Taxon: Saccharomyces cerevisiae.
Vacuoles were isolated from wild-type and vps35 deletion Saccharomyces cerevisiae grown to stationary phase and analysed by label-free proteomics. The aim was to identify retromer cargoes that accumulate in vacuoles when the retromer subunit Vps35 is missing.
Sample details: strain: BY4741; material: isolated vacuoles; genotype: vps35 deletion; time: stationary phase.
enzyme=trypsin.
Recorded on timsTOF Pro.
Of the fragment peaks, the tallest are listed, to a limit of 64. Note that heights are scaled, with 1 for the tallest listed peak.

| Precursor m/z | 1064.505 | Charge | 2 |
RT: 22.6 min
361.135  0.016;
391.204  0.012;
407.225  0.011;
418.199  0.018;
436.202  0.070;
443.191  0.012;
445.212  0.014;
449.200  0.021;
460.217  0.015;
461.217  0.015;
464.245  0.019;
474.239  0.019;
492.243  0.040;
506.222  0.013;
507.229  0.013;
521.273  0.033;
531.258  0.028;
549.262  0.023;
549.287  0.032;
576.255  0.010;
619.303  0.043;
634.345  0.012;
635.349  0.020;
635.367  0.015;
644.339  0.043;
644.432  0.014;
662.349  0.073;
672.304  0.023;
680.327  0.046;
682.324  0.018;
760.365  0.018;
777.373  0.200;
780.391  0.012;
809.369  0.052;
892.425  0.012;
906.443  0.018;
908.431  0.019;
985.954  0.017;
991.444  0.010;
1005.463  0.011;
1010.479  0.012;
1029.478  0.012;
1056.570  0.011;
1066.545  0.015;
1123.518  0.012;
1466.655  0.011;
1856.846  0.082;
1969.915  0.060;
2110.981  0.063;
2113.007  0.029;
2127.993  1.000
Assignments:
y4+: 436.202
y5+: 549.287
y6+: 680.327
y7+: 809.369
y8+: 908.431
y10+: 1123.518
y13+: 1466.655
y17+: 1856.846
y18+: 1969.915
b5+: 492.243
b6+: 549.262
b7+: 662.349
b8+: 777.373
b10+: 1005.463
y4-H2O+: 418.199
b5-H2O+: 474.239
b6-H2O+: 531.258
b7-H2O+: 644.339
a5+: 464.245
a6+: 521.273
precursor+: 2127.993
int YGLD: 449.200
int PMNTVE: 672.304
ID: ASLGYGLDPMNTVEMIDSSK
Match probability: 90%
Modified residues: none; Elemental formula: C90H146N22O33S2; Calculated monoisotopic mass: 2126.9864 Da; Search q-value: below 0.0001; From protein: SEH-associated protein 4 (SEA4, P38164); Protein positions: 515-534; Taxon: Saccharomyces cerevisiae; Observed mass: 2126.995 Da; Residues whose order the peaks leave open: A1-S2, G4-Y5, P9-M10, N11-T12, D17-K20